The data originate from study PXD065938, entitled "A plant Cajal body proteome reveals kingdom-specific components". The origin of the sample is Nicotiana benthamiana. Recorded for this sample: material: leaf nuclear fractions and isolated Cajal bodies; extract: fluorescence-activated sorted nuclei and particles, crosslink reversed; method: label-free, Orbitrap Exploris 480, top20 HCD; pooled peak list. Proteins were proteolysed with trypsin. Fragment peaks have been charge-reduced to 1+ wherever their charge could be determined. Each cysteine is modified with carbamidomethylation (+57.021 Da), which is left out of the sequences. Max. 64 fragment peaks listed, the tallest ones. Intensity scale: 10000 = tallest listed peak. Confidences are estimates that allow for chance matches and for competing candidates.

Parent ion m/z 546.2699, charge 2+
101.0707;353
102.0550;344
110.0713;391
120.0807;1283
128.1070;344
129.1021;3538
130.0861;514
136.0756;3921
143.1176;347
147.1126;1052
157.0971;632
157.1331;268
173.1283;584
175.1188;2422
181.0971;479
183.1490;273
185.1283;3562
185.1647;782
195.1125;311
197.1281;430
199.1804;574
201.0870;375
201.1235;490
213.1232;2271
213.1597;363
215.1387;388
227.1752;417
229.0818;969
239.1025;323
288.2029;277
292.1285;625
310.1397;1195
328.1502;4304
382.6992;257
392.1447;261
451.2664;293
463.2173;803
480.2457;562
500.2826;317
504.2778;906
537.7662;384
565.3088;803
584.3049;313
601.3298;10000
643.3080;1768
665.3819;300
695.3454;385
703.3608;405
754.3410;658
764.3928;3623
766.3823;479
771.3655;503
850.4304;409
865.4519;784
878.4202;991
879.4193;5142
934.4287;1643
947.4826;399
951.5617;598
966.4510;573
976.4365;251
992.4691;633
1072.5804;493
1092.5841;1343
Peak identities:
mz,ion
136.0756,imm. Y
175.1188,y1
185.1283,a2
195.1125,b2-H2O
197.1281,internal-TL-H2O
213.1232,b2
215.1387,internal-TL
310.1397,b3-H2O
328.1502,b3
382.6992,y6 2+
504.2778,y4
584.3049,y5-NH3
601.3298,y5
764.3928,y6
879.4193,y7
966.4510,y8
Best hit: [Delta:H(2)C(2)]-VSDYPTLDR
Confidence: highly likely
Calculated monoisotopic mass: 1090.5295 Da
Error: -3.9 ppm
Bond coverage: 6 of 8
Order not shown by the fragments: T6-D8